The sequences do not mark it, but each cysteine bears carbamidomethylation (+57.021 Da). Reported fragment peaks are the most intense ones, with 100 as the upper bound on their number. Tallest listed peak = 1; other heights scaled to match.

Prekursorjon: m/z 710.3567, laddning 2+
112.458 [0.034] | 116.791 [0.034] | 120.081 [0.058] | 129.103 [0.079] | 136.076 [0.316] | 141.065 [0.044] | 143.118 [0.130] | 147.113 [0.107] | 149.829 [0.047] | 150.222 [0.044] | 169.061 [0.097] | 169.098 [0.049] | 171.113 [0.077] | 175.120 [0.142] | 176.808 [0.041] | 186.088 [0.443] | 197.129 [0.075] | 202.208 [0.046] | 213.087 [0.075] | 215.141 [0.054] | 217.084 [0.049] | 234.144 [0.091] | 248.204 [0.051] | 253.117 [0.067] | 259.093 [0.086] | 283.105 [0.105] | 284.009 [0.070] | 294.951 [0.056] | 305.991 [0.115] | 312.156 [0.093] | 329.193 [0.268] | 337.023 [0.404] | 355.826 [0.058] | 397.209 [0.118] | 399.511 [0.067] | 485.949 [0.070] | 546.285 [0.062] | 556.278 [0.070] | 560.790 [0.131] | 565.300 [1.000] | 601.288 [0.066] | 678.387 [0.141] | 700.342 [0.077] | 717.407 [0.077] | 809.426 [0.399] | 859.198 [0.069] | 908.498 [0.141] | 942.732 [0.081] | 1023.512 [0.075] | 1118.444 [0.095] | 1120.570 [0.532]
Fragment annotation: 147.113 = y1, 234.144 = y2, 397.209 = y3, 565.300 = y5, 678.387 = y6, 809.426 = y7, 908.498 = y8, 1120.570 = y10, 560.790 = y10++, 186.088 = b2, 129.103 = y1-H2O, 169.061 = b2-NH3, 283.105 = b3-NH3, 169.098 = internal-PA, 213.087 = internal-PD, 312.156 = internal-PDV, 556.278 = internal-PDVMI, 136.076 = Imm-Y
Putative peptide: ANNPDVMIPAYSK (secure, 99%)
Elemental formula: C62H98N16O20S
Theoretical neutral mass: 1418.6864 Da
Mass error: +8.8 ppm
From protein: Two pore channel protein 2 (TPCN2, Q8NHX9)
Residues: 272-284
Residues the ladder does not order: A1-N2, P4-D5, P9-A10

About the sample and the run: The material is from Homo sapiens. Tandem mass spectra were obtained by HCD.